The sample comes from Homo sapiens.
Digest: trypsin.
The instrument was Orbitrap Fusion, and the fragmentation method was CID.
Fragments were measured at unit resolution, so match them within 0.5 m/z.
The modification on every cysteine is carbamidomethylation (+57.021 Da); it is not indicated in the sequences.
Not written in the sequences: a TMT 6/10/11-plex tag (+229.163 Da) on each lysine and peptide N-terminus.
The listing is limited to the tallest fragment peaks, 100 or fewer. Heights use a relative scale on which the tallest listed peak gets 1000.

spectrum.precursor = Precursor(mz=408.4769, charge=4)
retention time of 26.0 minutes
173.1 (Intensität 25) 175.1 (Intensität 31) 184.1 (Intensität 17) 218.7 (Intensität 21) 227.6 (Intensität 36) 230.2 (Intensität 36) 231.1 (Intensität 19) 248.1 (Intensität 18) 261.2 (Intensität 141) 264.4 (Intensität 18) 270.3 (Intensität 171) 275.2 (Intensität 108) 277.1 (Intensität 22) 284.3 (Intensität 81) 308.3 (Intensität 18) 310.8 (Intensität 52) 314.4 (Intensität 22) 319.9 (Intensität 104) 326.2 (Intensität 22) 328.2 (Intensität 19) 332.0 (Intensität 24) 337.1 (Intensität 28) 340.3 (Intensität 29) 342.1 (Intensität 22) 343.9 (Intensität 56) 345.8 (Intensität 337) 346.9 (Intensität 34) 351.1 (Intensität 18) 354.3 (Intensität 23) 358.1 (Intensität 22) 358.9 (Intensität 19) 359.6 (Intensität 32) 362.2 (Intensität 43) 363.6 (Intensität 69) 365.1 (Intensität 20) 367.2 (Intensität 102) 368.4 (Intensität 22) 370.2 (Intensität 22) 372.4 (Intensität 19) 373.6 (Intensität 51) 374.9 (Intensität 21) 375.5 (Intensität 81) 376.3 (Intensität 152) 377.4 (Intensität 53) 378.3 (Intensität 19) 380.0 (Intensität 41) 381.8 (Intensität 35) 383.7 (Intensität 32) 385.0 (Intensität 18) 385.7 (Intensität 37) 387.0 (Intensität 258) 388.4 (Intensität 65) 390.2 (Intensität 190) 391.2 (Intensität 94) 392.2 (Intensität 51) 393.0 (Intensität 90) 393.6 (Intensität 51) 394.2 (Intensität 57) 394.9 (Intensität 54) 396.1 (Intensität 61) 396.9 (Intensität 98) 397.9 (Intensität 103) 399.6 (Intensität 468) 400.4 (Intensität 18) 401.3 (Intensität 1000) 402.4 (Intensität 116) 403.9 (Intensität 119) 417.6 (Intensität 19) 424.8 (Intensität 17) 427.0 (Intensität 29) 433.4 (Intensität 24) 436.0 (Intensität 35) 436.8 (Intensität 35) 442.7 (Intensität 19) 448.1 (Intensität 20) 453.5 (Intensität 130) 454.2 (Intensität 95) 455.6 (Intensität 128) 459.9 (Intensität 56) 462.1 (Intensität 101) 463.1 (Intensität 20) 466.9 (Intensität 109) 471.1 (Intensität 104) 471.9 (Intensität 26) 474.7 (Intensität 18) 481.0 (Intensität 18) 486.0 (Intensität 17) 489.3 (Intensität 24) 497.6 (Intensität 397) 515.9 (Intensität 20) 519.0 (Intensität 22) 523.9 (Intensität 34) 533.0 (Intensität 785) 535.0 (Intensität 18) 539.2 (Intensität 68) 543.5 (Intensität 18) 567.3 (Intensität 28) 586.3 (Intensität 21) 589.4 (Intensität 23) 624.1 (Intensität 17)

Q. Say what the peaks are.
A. 175.1 is y1, 345.8 is y5++, 497.6 is y8++, 533.0 is y9++, 367.2 is b1, 454.2 is b2, 567.3 is b3, 284.3 is b3++, 319.9 is b4++, 471.1 is b7++, 397.9 is b6-H2O++, 368.4 is b1 13C

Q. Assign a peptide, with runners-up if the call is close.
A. {"HSLASSEYPVRR": "90%"}

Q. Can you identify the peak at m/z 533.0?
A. The peak at m/z 533.0 belongs to y9++, i.e. the last 9 residues (ASSEYPVRR), charge 2+.

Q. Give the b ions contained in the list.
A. b1, b2, b3, b4 and b7.